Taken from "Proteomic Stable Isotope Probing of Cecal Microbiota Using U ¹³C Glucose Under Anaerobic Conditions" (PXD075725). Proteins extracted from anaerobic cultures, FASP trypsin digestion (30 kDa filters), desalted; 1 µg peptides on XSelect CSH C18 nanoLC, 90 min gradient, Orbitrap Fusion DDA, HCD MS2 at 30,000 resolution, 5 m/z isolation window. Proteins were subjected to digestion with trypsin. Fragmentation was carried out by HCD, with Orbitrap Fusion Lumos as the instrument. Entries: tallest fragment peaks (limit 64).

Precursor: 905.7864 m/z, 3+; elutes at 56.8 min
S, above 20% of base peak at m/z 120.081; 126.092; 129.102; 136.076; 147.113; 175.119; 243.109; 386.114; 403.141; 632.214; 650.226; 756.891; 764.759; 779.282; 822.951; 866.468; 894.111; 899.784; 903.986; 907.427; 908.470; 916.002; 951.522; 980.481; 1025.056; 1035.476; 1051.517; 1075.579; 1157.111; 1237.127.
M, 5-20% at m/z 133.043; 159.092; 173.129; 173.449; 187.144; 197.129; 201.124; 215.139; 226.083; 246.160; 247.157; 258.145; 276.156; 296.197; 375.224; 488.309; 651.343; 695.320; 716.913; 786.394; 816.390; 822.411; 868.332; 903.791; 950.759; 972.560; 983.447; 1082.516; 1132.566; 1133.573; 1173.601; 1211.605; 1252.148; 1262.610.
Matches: unidentified
Observed mass: 2714.337 Da